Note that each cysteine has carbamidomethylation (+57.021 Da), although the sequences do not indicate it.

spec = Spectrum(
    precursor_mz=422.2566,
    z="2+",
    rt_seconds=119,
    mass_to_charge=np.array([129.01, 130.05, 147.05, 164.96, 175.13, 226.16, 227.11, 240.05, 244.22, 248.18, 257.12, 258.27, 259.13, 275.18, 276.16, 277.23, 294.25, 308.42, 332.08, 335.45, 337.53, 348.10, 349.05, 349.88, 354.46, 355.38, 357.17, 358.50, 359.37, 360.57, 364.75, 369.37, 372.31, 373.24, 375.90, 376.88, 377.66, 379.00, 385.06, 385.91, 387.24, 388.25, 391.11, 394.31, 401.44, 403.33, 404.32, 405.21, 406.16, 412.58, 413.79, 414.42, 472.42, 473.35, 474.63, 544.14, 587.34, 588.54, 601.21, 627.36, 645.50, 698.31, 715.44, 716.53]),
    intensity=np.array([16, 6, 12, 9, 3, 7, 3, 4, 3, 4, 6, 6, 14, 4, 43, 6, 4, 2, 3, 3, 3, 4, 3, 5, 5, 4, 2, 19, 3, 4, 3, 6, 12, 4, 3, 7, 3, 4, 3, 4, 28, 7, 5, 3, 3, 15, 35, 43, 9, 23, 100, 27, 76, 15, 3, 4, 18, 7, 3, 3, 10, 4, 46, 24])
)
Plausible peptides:
* KKDPVTR (90%)
Formula: C36H66N12O11 | Calculated mass: 842.4974 Da | Mass error: +1.5 ppm | Matched intensity: 36% | Source protein: Oxysterol-binding protein 1 (Osbp, Q3B7Z2) | Protein positions: 773-779 | Precursor neutral mass: 842.499 Da | Order not fixed by the main ion series: P4-V5
Fragment ions:
  472.42 y4
  715.44 y6
  276.16 y2
  716.53 y6 iso1
  358.50 y6²⁺
  587.34 y5
  473.35 y4 iso1
  259.13 y2-NH3
  372.31 b3
  257.12 b2
  373.24 b3 iso1
  175.13 y1

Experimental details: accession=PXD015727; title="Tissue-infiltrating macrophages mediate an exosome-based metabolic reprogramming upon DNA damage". Sample organism: Mus musculus. Sample conditions: run type: fraction series; material: bone marrow-derived macrophage conditioned medium; medium: serum-free medium; time: 24 hours culture; extract: SDS-PAGE gel slices, in-gel trypsin digest. Proteolysis was carried out with trypsin. Data acquired on LTQ Orbitrap. Fragment masses are of low resolution, good to about 0.5 m/z.